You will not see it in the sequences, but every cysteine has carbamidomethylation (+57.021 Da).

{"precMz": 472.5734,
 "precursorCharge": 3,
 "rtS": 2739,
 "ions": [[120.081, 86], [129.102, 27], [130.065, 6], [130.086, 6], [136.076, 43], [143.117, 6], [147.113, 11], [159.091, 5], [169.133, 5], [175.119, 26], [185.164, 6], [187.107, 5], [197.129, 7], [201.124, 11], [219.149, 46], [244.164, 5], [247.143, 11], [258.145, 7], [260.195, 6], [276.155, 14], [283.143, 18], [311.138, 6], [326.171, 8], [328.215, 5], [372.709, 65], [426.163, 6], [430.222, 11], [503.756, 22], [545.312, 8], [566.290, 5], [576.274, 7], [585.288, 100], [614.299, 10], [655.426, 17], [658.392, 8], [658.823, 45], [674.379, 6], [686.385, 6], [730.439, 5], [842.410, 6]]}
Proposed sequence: VFYFDIGENRR
Confidence: confident, 99%
Formula: C65H94N18O18; Backbone bonds with an ion: 7 of 10; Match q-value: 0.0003; Order not shown by the fragments: I6-G7, E8-R10
Ion assignments: 175.119 [y1] | 372.709 [y6++] | 430.222 [y7++] | 503.756 [y8++] | 585.288 [y9++] | 658.823 [y10++] | 247.143 [b2] | 842.410 [b7] | 614.299 [y5-NH3] | 219.149 [a2] | 283.143 [internal FY-CO] | 311.138 [internal FY] | 426.163 [internal YFD] | 120.081 [immonium F] | 136.076 [immonium Y]

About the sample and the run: Pellets lysed in LDS buffer with bead-beating, short SDS-PAGE, single-band in-gel reduction, iodoacetamide alkylation and trypsin digestion. NanoLC C18 60 min gradient on a Q Exactive HF, Top20 data-dependent acquisition, spectral counting. Sample details: organism: Frankia alni; strain: ACN14a. Enzyme: trypsin. Mass spectrometer used: Q Exactive HF.